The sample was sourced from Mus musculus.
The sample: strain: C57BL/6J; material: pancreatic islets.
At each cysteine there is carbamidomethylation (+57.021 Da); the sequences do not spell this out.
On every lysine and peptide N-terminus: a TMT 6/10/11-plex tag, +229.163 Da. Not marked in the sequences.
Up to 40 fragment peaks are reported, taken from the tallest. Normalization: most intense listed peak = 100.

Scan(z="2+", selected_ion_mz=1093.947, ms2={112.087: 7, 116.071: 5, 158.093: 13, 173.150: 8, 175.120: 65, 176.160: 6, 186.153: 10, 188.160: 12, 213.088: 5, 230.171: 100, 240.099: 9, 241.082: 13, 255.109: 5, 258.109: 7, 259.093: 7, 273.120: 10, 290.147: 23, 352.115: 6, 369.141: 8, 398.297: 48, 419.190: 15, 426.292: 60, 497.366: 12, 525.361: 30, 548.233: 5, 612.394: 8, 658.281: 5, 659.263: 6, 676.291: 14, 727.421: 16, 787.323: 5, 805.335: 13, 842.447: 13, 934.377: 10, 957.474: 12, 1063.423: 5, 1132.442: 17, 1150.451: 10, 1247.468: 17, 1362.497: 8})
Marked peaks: 175.120: y1, 290.147: y2, 419.190: y3, 548.233: y4, 676.291: y5, 805.335: y6, 934.377: y7, 1063.423: y8, 426.292: b2, 525.361: b3, 612.394: b4, 727.421: b5, 842.447: b6, 957.474: b7, 158.093: y1-NH3, 273.120: y2-NH3, 658.281: y5-H2O, 659.263: y5-NH3, 787.323: y6-H2O, 1132.442: y9-H3PO4, 1247.468: y10-H3PO4, 1362.497: y11-H3PO4, 398.297: a2, 497.366: a3, 240.099: internal-EQ-H2O, 241.082: internal-EE-H2O, 258.109: internal-EQ, 259.093: internal-EE, 112.087: immonium R-NH3, 230.171: whole tag
Peptide candidates:
1. PVVSDDDS[+79.9663]EEEQEEDR, very strong
Mods: phosphorylation on S8 | Taxon: Mus musculus | Precursor neutral mass: 2185.879 Da | Order not shown by the fragments: P1-V2